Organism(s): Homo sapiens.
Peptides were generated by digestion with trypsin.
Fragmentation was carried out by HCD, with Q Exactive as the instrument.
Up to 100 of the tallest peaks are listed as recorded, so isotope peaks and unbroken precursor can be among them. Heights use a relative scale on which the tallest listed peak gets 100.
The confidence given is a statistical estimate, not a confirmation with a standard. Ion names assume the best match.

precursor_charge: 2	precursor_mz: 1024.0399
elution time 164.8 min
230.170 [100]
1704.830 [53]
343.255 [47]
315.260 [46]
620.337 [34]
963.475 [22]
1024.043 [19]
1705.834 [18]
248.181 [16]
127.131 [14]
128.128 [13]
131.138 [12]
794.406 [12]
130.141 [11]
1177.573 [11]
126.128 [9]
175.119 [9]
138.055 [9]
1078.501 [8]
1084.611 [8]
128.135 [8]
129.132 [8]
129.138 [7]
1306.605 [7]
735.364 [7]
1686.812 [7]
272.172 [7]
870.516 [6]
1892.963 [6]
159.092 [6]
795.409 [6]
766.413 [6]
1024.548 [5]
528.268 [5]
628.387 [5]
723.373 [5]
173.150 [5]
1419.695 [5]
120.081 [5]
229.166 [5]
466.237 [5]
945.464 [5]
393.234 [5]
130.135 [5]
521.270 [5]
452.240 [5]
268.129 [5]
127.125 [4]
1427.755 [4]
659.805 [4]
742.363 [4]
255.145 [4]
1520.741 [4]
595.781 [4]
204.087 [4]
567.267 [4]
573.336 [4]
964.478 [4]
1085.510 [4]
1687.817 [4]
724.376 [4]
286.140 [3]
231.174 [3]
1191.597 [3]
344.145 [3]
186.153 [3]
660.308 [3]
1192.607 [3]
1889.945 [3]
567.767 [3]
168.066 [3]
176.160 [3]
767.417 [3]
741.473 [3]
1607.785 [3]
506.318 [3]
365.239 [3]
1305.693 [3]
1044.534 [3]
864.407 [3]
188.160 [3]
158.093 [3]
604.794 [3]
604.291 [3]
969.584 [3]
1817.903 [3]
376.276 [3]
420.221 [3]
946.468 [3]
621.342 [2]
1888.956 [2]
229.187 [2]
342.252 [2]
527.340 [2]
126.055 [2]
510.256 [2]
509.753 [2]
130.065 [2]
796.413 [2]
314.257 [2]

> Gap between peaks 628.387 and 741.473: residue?
The spacing comes out at 113.086. That corresponds to leucine or isoleucine (L/I), residue mass 113.084.

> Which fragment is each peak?
230.170 [tag ion]; 1704.830 [y16]; 343.255 [b1]; 315.260 [a1]; 620.337 [y6]; 963.475 [y9]; 1024.043 [precursor++]; 1705.834 [y16 isotope]; 127.131 [reporter ion]; 128.128 [reporter ion]; 131.138 [reporter ion]; 130.141 [reporter ion]; 1177.573 [y11]; 126.128 [reporter ion]; 175.119 [y1]; 1078.501 [y10]; 1084.611 [b8]; 128.135 [reporter ion]; 129.132 [reporter ion]; 129.138 [reporter ion]; 1306.605 [y12]; 735.364 [y7]; 1686.812 [y16-H2O]; 870.516 [b6]; 1024.548 [precursor++ isotope]; 528.268 [internal-PSTLE]; 628.387 [b4]; 1419.695 [y13]; 945.464 [y9-H2O]; 130.135 [reporter ion]; 521.270 [y5]; 268.129 [internal-PST-H2O]; 127.125 [reporter ion]; 1427.755 [b11]; 1520.741 [y14]; 964.478 [y9 isotope]; 1687.817 [y16-H2O isotope]; 286.140 [internal-PST]; 231.174 [tag ion isotope]; 344.145 [internal-EVD]; 741.473 [b5]; 1607.785 [y15]; 864.407 [y8]; 158.093 [y1-NH3]; 969.584 [b7]; 420.221 [y4]; 946.468 [y9-H2O isotope]; 621.342 [y6 isotope]; 527.340 [b3]

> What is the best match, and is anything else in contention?
[TMT6plex]-IPSTLEVDVEDVTASSR, 0.99

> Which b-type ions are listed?
b1, b3, b4, b5, b6, b7, b8 and b11.

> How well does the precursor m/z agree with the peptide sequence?
With a calculated m/z of 1024.0415, the error comes to -1.5 ppm.

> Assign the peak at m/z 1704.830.
m/z 1704.830 = y16; the last 16 residues (PSTLEVDVEDVTASSR), charge 1+.

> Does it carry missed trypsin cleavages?
It has none.